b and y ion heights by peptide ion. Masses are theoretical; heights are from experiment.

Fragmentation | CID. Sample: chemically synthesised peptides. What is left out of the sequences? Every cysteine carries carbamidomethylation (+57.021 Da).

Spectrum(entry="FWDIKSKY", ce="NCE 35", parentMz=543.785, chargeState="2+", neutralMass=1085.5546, mz=np.array([182.08, 310.18, 319.70, 334.15, 377.21, 389.20, 397.21, 449.18, 453.25, 470.25, 525.30, 562.27, 638.39, 690.36, 753.41, 777.39, 905.49, 939.49]), i=np.array([9, 5, 1, 40, 2, 1, 35, 32, 21, 23, 24, 5, 25, 2, 100, 7, 18, 6]), ann=["y1", "y2", "y5^2", "b2", "y6^2", "b6^2", "y3", "b3", "b7^2", "y7^2", "y4", "b4", "y5", "b5", "y6", "b6", "b7", "y7"])

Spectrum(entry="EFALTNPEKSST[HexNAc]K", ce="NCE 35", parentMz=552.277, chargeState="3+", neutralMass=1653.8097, mz=np.array([226.12, 277.12, 348.16, 377.20, 441.72, 451.24, 461.24, 490.25, 515.76, 538.27, 597.80, 625.30, 654.34, 676.33, 689.86, 753.40, 754.86, 763.39, 902.43]), i=np.array([1, 12, 6, 2, 3, 16, 4, 12, 2, 12, 100, 5, 54, 2, 65, 1, 3, 4, 2]), ann=["y2^2", "b2", "b3", "y5^2", "y6^2", "y2", "b4", "y7^2", "b9^2", "y3", "y9^2", "y4", "y10^2", "b6", "y11^2", "y5", "b12^2", "y12^2", "b8"])

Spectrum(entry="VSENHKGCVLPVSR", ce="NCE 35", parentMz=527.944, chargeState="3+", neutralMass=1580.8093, mz=np.array([175.12, 187.11, 229.64, 262.15, 286.18, 316.15, 361.22, 415.73, 430.19, 444.24, 456.70, 458.27, 506.24, 508.29, 562.78, 567.25, 571.36, 576.82, 611.31, 633.84, 660.84, 670.42, 695.35, 698.36, 704.36, 741.88, 752.37, 830.46, 887.48, 912.40, 1011.47, 1124.55]), i=np.array([1, 6, 7, 2, 2, 1, 3, 1, 2, 2, 9, 100, 23, 12, 30, 5, 17, 13, 1, 20, 3, 7, 4, 50, 2, 38, 2, 1, 5, 2, 2, 2]), ann=["y1", "b2", "y4^2", "y2", "y5^2", "b3", "y3", "y7^2", "b4", "y8^2", "b8^2", "y4", "b9^2", "y9^2", "b10^2", "b5", "y5", "y10^2", "b11^2", "y11^2", "b12^2", "y6", "b6", "y12^2", "b13^2", "y13^2", "b7", "y7", "y8", "b8", "b9", "b10"])

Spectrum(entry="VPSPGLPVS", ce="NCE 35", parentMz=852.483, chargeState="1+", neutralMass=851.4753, mz=np.array([302.17, 415.26, 438.23, 551.32, 569.33, 648.37, 656.36, 747.44, 753.41]), i=np.array([18, 3, 2, 100, 94, 5, 25, 57, 12]), ann=["y3", "y4", "b5", "b6", "y6", "b7", "y7", "b8", "y8"])

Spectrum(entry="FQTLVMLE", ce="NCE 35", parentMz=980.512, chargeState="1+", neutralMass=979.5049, mz=np.array([392.18, 490.27, 491.25, 589.33, 604.34, 705.39, 720.37, 833.46]), i=np.array([2, 4, 4, 26, 3, 22, 36, 100]), ann=["y3", "b4", "y4", "b5", "y5", "y6", "b6", "b7"])

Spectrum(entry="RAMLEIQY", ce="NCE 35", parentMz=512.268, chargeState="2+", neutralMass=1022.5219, mz=np.array([182.08, 301.16, 310.14, 357.70, 359.19, 421.73, 423.22, 472.27, 552.27, 601.31, 665.35, 714.40, 842.46]), i=np.array([36, 2, 19, 31, 3, 45, 13, 10, 4, 51, 1, 47, 100]), ann=["y1", "b5^2", "y2", "b6^2", "b3", "b7^2", "y3", "b4", "y4", "b5", "y5", "b6", "b7"])

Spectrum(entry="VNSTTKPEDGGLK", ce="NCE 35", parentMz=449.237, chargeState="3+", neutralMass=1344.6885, mz=np.array([147.11, 187.62, 214.12, 301.15, 309.66, 358.18, 364.70, 374.24, 402.20, 422.23, 429.22, 472.76, 503.25, 515.25, 523.28, 543.76, 566.80, 600.30, 618.31, 623.82, 631.34, 843.46]), i=np.array([2, 1, 20, 7, 13, 3, 1, 3, 2, 31, 20, 27, 4, 17, 26, 4, 100, 5, 3, 38, 2, 3]), ann=["y1", "y4^2", "b2", "b3", "y6^2", "y7^2", "b7^2", "y4", "b4", "y8^2", "b8^2", "y9^2", "b5", "b10^2", "y10^2", "b11^2", "y11^2", "b12^2", "y6", "y12^2", "b6", "y8"])

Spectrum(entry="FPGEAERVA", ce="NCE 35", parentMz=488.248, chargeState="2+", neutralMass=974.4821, mz=np.array([245.13, 302.15, 345.22, 394.19, 414.71, 431.19, 443.72, 474.27, 545.30, 631.27, 674.35, 731.37, 787.37, 828.42]), i=np.array([8, 2, 4, 7, 100, 10, 15, 8, 22, 1, 5, 42, 1, 6]), ann=["b2", "b3", "y3", "b7^2", "y8^2", "b4", "b8^2", "y4", "y5", "b6", "y6", "y7", "b7", "y8"])

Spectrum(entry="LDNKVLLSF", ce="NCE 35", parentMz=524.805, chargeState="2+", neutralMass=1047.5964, mz=np.array([166.09, 229.12, 253.12, 343.16, 366.20, 398.75, 410.75, 442.27, 468.26, 471.26, 479.29, 570.32, 578.35, 683.41, 706.45, 796.49, 820.49, 883.52, 935.52]), i=np.array([82, 9, 55, 2, 16, 4, 5, 100, 5, 55, 12, 7, 5, 32, 4, 68, 20, 30, 4]), ann=["y1", "b2", "y2", "b3", "y3", "b7^2", "y7^2", "b8^2", "y8^2", "b4", "y4", "b5", "y5", "b6", "y6", "b7", "y7", "b8", "y8"])

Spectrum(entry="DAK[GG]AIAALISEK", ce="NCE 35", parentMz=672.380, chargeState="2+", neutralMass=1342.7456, mz=np.array([276.16, 342.69, 363.19, 366.22, 422.76, 429.21, 434.75, 458.28, 476.27, 491.29, 500.25, 534.81, 579.35, 589.36, 599.33, 613.33, 614.87, 660.39, 684.37, 731.43, 755.40, 844.51, 868.49, 915.55, 981.57, 1068.60, 1157.69, 1197.65]), i=np.array([4, 2, 35, 2, 1, 60, 1, 2, 21, 1, 32, 2, 85, 18, 2, 39, 38, 30, 12, 64, 10, 61, 16, 100, 34, 3, 1, 5]), ann=["y2", "b6^2", "y3", "y7^2", "y8^2", "b3", "b8^2", "y9^2", "y4", "b9^2", "b4", "b10^2", "y10^2", "y5", "b11^2", "b5", "y11^2", "y6", "b6", "y7", "b7", "y8", "b8", "y9", "b9", "b10", "y10", "b11"])